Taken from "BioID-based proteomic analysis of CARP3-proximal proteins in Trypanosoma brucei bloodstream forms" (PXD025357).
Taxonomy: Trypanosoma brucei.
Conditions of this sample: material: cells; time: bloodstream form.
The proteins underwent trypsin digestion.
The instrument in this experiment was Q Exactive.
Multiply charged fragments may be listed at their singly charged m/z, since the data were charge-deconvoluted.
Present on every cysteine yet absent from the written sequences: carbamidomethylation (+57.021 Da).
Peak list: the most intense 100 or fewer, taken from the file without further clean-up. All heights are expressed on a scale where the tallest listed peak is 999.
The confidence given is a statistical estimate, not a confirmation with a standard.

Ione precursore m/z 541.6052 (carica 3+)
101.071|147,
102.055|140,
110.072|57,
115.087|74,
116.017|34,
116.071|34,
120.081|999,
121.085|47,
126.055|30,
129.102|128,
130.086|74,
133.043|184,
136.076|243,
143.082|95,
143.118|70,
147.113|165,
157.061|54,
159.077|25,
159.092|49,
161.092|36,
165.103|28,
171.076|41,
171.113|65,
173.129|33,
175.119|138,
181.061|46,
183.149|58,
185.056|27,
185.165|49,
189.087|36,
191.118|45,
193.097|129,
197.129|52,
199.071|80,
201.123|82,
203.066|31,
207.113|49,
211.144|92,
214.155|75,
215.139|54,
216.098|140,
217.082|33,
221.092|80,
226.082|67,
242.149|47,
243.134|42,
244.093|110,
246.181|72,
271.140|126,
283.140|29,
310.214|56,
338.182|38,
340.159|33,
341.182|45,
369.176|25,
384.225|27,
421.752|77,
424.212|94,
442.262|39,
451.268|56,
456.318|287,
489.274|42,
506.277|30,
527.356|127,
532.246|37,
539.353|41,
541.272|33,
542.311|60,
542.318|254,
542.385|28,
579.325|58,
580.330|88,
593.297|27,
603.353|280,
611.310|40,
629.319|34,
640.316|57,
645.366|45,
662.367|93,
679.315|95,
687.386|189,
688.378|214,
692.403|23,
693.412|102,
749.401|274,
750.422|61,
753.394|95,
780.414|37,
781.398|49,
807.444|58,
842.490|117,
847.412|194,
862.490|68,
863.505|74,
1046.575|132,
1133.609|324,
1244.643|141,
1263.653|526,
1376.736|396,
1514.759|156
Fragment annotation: 120.081 (immonium F); 456.318 (y4); 847.412 (y7); 687.386 (y6); 133.043 (immonium C(cam)); 147.113 (y1); 101.071 (immonium Q); 129.102 (y1-H2O); 527.356 (y5); 271.140 (b3); 143.082 (b2); 424.212 (y7++); 130.086 (y1-NH3); 115.087 (a2); 246.181 (y2); 310.214 (internal PLV); 121.085 (immonium F iso1); 611.310 (b7-H2O); 384.225 (b4)
Hits:
  AAQLSASFCCAPLVK	very strong, 99%
Modifications: only the fixed ones; Molecular formula: C70H115N19O21S2; Calculated monoisotopic mass: 1621.7956 Da; Precursor error: -1.1 ppm; Explained intensity: 31%; Backbone bonds with an ion: 9 of 14; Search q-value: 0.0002; Observed mass: 1621.794 Da; Residues the ladder does not order: S5-F8, P12-L13